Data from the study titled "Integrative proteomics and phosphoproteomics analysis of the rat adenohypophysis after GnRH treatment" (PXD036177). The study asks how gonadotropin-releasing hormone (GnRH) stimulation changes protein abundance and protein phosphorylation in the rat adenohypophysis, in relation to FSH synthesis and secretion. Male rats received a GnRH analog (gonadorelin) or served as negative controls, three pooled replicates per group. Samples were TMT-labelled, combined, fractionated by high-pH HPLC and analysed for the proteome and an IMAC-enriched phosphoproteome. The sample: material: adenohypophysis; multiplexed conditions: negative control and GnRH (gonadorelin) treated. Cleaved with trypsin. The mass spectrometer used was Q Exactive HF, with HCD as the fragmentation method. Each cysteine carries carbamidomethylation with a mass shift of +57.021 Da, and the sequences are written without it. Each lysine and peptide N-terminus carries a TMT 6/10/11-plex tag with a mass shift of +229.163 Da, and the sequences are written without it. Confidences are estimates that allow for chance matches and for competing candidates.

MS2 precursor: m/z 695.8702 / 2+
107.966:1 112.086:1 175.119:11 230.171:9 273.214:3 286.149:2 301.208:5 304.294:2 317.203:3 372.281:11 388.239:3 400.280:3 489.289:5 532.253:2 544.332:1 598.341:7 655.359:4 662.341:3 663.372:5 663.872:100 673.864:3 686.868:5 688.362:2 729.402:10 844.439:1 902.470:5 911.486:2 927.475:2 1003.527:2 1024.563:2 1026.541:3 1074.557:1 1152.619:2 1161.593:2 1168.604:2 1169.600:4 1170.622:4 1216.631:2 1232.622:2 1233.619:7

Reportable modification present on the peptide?
The answer is yes: oxidation on M3.

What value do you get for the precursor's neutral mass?
1389.726 Da, where the mass equals 2 times (m/z − 1.00728).

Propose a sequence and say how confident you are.
AVM[Oxidation]DQANLQR, probability 99%

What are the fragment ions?
Imm-R-NH3: 112.086
y1: 175.119
cleaved tag: 230.171
a1: 273.214
y2-NH3: 286.149
b1: 301.208
a2: 372.281
b2: 400.280
b4-CH4SO: 598.341
b4: 662.341
p-CH4SO^2: 663.872
p-H2O^2: 686.868
y6: 729.402
y7: 844.439
b7-CH4SO: 911.486
y8-CH4SO: 927.475
b8-CH4SO: 1024.563
y9-CH4SO: 1026.541
b9-CH4SO: 1152.619
b9: 1216.631